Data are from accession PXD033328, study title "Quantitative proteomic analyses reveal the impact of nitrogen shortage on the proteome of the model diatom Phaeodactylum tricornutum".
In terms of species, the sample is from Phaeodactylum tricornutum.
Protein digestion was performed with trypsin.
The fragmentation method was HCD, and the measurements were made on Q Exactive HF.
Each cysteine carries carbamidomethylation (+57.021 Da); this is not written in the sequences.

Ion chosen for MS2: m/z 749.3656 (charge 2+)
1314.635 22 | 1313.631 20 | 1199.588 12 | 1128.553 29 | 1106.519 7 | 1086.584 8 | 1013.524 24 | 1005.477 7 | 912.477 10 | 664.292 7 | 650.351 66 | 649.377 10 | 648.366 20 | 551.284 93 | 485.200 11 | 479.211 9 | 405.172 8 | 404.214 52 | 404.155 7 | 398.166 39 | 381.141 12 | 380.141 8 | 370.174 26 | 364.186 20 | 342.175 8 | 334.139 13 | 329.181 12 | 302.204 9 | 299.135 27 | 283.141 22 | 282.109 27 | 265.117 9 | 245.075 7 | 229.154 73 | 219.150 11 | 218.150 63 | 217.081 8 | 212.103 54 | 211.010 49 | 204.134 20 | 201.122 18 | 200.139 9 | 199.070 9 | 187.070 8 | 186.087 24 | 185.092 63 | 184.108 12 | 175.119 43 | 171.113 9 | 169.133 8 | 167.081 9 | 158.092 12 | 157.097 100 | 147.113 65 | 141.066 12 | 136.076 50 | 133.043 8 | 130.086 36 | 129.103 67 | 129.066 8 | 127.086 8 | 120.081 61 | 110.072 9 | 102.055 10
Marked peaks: 102.055 = Imm-E, 120.081 = Imm-F, 129.103 = y1-H2O, 130.086 = y1-NH3, 136.076 = Imm-Y, 147.113 = y1, 157.097 = a2, 158.092 = int(NA-CO), 167.081 = b2-H2O, 184.108 = int(PN-CO), 185.092 = b2, 186.087 = int(NA), 187.070 = int(AD), 199.070 = int(DT-H2O), 200.139 = y2-H2O, 201.122 = y2-NH3, 212.103 = int(PN), 217.081 = int(DT), 218.150 = y2, 265.117 = int(TY), 282.109 = b3-NH3, 283.141 = int(PNA), 299.135 = b3, 329.181 = y3-H2O, 334.139 = int(FGE), 342.175 = a4, 364.186 = int(TYV), 370.174 = b4, 398.166 = int(PNAD), 404.214 = y4, 479.211 = int(DTYV), 485.200 = b5, 551.284 = y5, 650.351 = y6, 912.477 = y8, 1013.524 = y9, 1128.553 = y10, 1199.588 = y11, 1313.631 = y12, 1314.635 = y12 isotope
Putative peptide: SPNADTYVVFGEAK, probability 99%
Calculated mass: 1496.7147 Da; Precursor error: +1.3 ppm; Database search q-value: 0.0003; Source protein: NAC-A/B domain-containing protein (PTTT1_LOCUS22603, A0A8J9TLS6); Organism: Phaeodactylum tricornutum; Observed mass: 1496.717 Da; Residues whose order the peaks leave open: S1-P2, Y7-V8, G11-E12